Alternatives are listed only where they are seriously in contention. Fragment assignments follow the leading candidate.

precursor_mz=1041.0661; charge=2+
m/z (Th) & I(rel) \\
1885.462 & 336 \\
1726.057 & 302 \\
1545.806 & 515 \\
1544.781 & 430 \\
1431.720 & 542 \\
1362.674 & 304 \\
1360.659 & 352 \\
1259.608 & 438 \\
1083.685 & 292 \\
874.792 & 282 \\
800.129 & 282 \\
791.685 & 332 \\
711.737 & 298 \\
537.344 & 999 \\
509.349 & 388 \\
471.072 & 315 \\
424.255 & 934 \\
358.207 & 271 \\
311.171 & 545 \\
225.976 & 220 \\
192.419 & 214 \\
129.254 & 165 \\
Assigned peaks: y3 +PNK = 358.207; y12 = 1259.608; y13 +T = 1360.659; y14 +A = 1431.720; y15 +I = 1544.781; b4 = 424.255; b5 +I = 537.344; PVN internal = 311.171
Hits:
* LPVNIIATSQALTANSEPNK (90%)
Modifications: none; Molecular formula: C90H153N25O31; Monoisotopic mass: 2080.1164 Da; Mass error: +0.6 ppm; Intensity explained: 52%; Bond coverage: 6 of 19; Protein match: Protein split ends isoform X1 (LOC113492996, A0A7E5VE49); Position in protein: 2402-2421; Protein's organism: Trichoplusia ni

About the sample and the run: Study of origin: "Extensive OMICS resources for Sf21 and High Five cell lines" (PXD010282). The study's record names Spodoptera frugiperda and Trichoplusia ni. Recorded for this sample: strain: High Five; material: cells; extract: tryptic peptides, high pH reversed-phase prefractionated; method: MaxQuant Andromeda peak list, HCD FTMS. Digestion protease: trypsin. Fragment peaks have been charge-reduced to 1+ wherever their charge could be determined.